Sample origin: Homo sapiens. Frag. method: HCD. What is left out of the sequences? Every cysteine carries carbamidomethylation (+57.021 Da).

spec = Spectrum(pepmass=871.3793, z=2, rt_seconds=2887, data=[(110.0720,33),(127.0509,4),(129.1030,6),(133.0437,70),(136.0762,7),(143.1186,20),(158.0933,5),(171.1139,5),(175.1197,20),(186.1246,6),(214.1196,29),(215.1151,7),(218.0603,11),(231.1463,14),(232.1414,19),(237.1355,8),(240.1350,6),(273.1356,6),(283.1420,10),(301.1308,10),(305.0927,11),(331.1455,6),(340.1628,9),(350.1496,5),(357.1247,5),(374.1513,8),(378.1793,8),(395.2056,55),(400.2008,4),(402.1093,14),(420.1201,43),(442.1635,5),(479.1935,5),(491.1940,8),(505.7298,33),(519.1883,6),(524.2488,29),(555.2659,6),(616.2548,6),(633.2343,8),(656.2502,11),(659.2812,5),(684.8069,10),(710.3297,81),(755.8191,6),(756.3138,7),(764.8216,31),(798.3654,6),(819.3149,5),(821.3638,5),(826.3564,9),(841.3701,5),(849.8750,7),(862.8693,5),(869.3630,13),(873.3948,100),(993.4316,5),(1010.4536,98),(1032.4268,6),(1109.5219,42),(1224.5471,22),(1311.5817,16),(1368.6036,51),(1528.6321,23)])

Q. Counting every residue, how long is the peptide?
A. Residues: 14.

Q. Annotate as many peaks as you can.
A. 175.1197 = y1 | 232.1414 = y2 | 395.2056 = y3 | 524.2488 = y4 | 710.3297 = y5 | 873.3948 = y6 | 1010.4536 = y7 | 505.7298 = y7^2+ | 1109.5219 = y8 | 555.2659 = y8^2+ | 1224.5471 = y9 | 1311.5817 = y10 | 1368.6036 = y11 | 684.8069 = y11^2+ | 1528.6321 = y12 | 764.8216 = y12^2+ | 821.3638 = y13^2+ | 214.1196 = b2 | 374.1513 = b3 | 633.2343 = b6 | 869.3630 = b8 | 1032.4268 = b9 | 158.0933 = y1-NH3 | 215.1151 = y2-NH3 | 378.1793 = y3-NH3 | 993.4316 = y7-NH3 | 756.3138 = y12-NH3^2+ | 186.1246 = a2 | 841.3701 = a8 | 862.8693 = precursor-NH3^2+ | 218.0603 = CG internal | 237.1355 = VH internal | 273.1356 = HY-CO internal | 301.1308 = HY internal | 305.0927 = CGS internal | 331.1455 = ICG internal | 350.1496 = YW internal | 400.2008 = VHY internal | 420.1201 = CGSD internal | 479.1935 = YWE internal | 616.2548 = HYWE internal | 110.0720 = imm H | 133.0437 = imm C(cam) | 136.0762 = imm Y

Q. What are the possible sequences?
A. [Carbamyl]-GICGSDVHYWEYGR (near certain)

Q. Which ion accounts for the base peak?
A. The peak at m/z 873.3948 is y6: the last 6 residues (YWEYGR), charge 1+.